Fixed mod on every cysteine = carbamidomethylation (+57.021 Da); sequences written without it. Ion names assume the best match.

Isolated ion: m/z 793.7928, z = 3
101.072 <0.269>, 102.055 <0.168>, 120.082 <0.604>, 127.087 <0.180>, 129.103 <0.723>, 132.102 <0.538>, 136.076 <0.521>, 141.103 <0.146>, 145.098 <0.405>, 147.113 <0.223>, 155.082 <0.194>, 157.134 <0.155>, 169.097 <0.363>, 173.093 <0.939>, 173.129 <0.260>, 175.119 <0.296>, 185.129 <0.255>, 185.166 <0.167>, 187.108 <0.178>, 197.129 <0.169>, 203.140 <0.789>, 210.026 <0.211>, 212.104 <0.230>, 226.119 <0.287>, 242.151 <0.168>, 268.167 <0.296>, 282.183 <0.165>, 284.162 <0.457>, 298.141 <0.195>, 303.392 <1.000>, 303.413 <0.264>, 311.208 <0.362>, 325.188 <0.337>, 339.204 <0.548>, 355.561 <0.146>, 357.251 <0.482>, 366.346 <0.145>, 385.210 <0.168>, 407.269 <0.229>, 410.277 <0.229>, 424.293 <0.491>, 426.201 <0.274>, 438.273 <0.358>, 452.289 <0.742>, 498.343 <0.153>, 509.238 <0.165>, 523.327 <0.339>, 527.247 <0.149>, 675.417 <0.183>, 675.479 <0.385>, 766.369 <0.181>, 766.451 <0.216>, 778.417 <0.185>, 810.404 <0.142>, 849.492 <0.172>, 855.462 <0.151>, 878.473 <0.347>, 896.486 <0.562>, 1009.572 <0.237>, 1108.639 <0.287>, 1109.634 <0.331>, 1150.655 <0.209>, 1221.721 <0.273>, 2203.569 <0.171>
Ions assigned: 203.140 (y(2)), 452.289 (b(5)), 896.486 (b(10)), 339.204 (b(4)), 132.102 (y(1)), 424.293 (a(5)), 311.208 (a(4)), 878.473 (b(10)-H2O), 523.327 (b(6)), 1109.634 (b(12)+i), 268.167 (b(3)), 226.119 (GPA internal), 1108.639 (b(12)), 426.201 (PAEQ internal), 1221.721 (b(13)), 101.072 (immonium Q), 185.129 (y(2)-H2O), 1009.572 (b(11)), 410.277 (LKPA internal), 298.141 (PAE internal), 778.417 (b(9)-NH3), 675.417 (b(14)^2), 102.055 (immonium E), 282.183 (PAL internal), 527.247 (PAEQT internal)
Best match: LGPALATGNTIVLKPAEQTSLTAL (probable)
Formula: C106H183N27O34
Calculated mass: 2378.3421 Da
Precursor error: +6.1 ppm
Cleavages seen: 11 of 23
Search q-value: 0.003
Cleavage: one end was not made by the enzyme
Order not fixed by the main ion series: L1-P3, T7-T10, P15-T22

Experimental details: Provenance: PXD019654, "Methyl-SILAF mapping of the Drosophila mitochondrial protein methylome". Sample organism: Drosophila melanogaster. Protein cleavage by trypsin. Fragmentation = HCD.